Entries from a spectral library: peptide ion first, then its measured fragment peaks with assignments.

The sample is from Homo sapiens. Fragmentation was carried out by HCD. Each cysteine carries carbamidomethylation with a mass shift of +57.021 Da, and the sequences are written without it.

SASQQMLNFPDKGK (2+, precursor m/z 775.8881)
129.103 35 y1-18
131.082 24 a2
147.113 4 y1
159.077 30 b2
186.124 8 y2-18
198.088 10 SQ-18 internal
204.135 27 y2
213.087 9 PD internal
216.098 34 SQ internal
227.103 7
228.099 3 b3-18
240.098 5
244.166 4
245.126 10
246.108 7 b3
257.125 8 QQ internal
314.218 8 y3-18
327.130 4
332.230 37 y3
341.182 33 PDK internal
344.158 16 SQQ internal
356.157 12 b4-18
371.138 4
373.188 5 QML internal
391.195 4
398.206 4 PDKG internal
416.213 4
447.255 10 y4
467.191 3
484.218 8 b5-18
485.198 7 b5-17
488.252 10 FPDK internal
502.224 9 b5
526.299 16 y5-18
528.220 4
544.311 100 y5
544.394 5
580.301 4 y10-18^2+
580.794 5 y10-17^2+
633.271 10 b6
635.816 4
641.310 4
644.331 4 y11-18^2+
644.828 13 y11-17^2+
645.321 7
670.326 4
673.367 3 y6-18
677.337 4
688.842 3
691.382 37 y6
696.852 19 y12^2+
746.359 5 b7
767.374 12 prec-17^2+
788.396 11 y7-17
805.419 47 y7
901.474 4 y8-17
918.505 49 y8
1007.462 9 b9
1032.508 8 y9-17
1049.548 57 y9
1071.012 8
1159.604 4 y10-18
1160.575 24 y10-17
1177.610 26 y10
Est. probability: 99%

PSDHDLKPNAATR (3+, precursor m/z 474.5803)
110.072 11 immonium H
129.103 47
129.112 2 immonium R
157.098 6 a2
175.120 13 y1
185.093 6 b2
187.146 3
208.065 6
212.104 6 PN internal
215.140 3
232.062 3
242.187 3 LK internal
253.094 15 DH internal
276.608 4 b5^2+
283.142 3 PNA internal
300.120 6 b3
306.661 3 y6-17^2+
315.173 37 y6^2+
340.126 5 SDH internal
347.205 8 y3
368.121 8 DHD internal
370.998 7
374.873 6 y10^3+
379.220 3 y7^2+
389.009 3
397.197 6 b7^2+
409.181 3
413.550 5
418.240 13 y4
435.763 6 y8^2+
436.222 3
439.551 3
442.226 13 y12^3+
446.224 3
455.154 8 SDHD internal
465.139 2
468.906 6 prec-17^3+
493.775 3
515.259 3 y5-17
532.286 23 y5
534.194 4 b5-18
552.207 31 b5
561.808 19 y10^2+
568.243 6
619.317 7 y11^2+
629.339 100 y6
637.306 11
654.328 7 y12-17^2+
655.815 3
662.839 25 y12^2+
665.288 16 b6
667.828 5
703.359 7
704.376 3
708.350 3
757.434 8 y7
779.377 2
793.390 6 b7
870.520 10 y8
871.511 5
985.546 4 y9
986.549 6
1023.436 2
1331.450 2
Est. probability: 90%

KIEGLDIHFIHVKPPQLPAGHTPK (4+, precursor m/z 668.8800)
110.072 23 immonium H
129.102 66 y1-18
130.087 5 y1-17
147.113 13 y1
158.092 7
183.149 13 LP-28 internal
187.108 6
195.112 8 PP internal
197.165 10
199.181 15
211.144 28 LP internal
215.139 10 IE-28 internal
226.122 7
226.155 62 y2-18
227.140 8 y2-17
227.176 16
237.135 11 HV internal
243.132 6 IE internal
244.166 100 y2
251.150 13 IH internal
282.144 6
299.171 8
323.171 7 PPQ internal
324.228 26
341.182 17
343.234 9 a3
350.219 5 IHV internal
354.196 11 y7^2+
398.219 16 IHF internal
407.267 7
415.183 7 EGLD internal
425.234 6
425.278 9
436.257 11 PPQL internal
437.313 9
442.230 22
442.302 19
443.297 6
446.213 15
453.756 11 b8^2+
464.217 6
497.288 5 FIHV internal
527.289 6 b9^2+
539.294 6 y5
540.303 12
543.264 5
562.815 10 y11-18^2+
564.353 6
571.820 25 y11^2+
638.356 7 b6-18
650.381 10
652.354 6
656.366 16 b6
689.374 17 y7-18
707.385 36 y7
769.445 11 b7
820.468 8 y8
899.477 6
925.477 7
1027.574 5 y10-18
1045.589 6
1124.623 6 y11-18
1142.630 18 y11
1166.653 6 b10
Est. probability: 99%

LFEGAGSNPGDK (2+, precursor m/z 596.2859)
101.071 5 GA-28 internal
102.055 4 immonium E
110.072 10
120.081 86 immonium F
129.066 2 GA internal
129.102 17 y1-18
130.086 4 y1-17
136.076 15
147.113 7 y1
171.149 4
175.118 4
185.092 2
199.144 2
205.097 2
207.113 12
212.103 5 NP internal
233.165 100 a2
235.109 7
240.135 2
249.123 13 FE-28 internal
258.108 2 EGA internal
258.144 4
261.160 33 b2
262.139 3 y2
270.106 7 PGD internal
276.155 4
277.117 10 FE internal
297.121 2
298.119 29
307.143 4
319.157 2 y3
334.140 3 FEG internal
355.119 4
356.146 5
357.067 4
366.140 3
384.151 4 NPGD internal
390.201 2 b3
398.204 7 y4-18
416.213 65 y4
444.202 4
468.207 3
479.683 3
480.183 4
501.225 6
513.231 3 y5-17
530.259 8 y5
531.255 2
586.311 2
594.339 15
617.288 5 y6
644.232 2
661.253 23
674.310 24 y7
691.341 2
720.418 2
745.348 10 y8
802.368 43 y9
828.293 3
845.318 4
913.398 13 b10-17
931.409 33 y10
958.362 6
1078.480 6 y11
Est. probability: 99%

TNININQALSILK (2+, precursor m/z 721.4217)
101.072 4 immonium Q
110.072 9
120.081 38
127.087 8
129.066 4
129.102 11 y1-18
130.086 9 y1-17
136.076 16
147.076 3
147.113 19 y1
157.097 8
159.092 16
172.072 4
173.129 4 LS-28 internal
175.119 9
183.149 4
185.093 9
188.104 4 a2
197.128 3
200.139 12 NI-28 internal
201.124 5 LS internal
216.098 100 b2
226.155 7
228.134 20 NI internal
233.165 16
244.165 4
260.196 8 y2
261.160 11
329.180 14 b3
357.177 3
357.249 3
373.280 3 y3
426.199 3 b4-17
442.282 6
443.224 11 b4
460.313 10 y4
498.804 7
541.272 4
546.824 43
556.315 7 b5
571.318 3
573.390 4 y5
614.365 4
644.430 9 y6
678.361 3
684.399 3
758.441 3
772.494 4 y7
797.487 3
886.535 37 y8
898.535 4
995.591 17
996.593 19
997.584 9
999.623 17 y9
1092.631 13
1093.643 14
1097.616 3
1113.665 31 y10
1124.624 3
1179.653 8
1180.665 8
1226.738 11 y11
1351.740 4
Est. probability: 99%

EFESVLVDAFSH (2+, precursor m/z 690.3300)
110.071 7 immonium H
113.062 6
120.081 18 immonium F
143.786 7
156.076 41 y1
173.129 18
180.216 8
199.071 11
199.181 13
231.112 92
237.575 9
243.108 52 y2
249.124 77 a2
259.108 42 b2-18
277.115 38 b2
287.425 10
298.140 11
306.993 11
364.146 11 FES internal
388.152 14 b3-18
390.172 14 y3
457.172 16
461.213 19 y4
475.183 24 b4-18
556.240 19
576.238 47 y5
599.208 13
672.287 13
675.308 67 y6
676.325 15
708.123 20
709.318 21
788.389 100 y7
974.502 21
Est. probability: 99%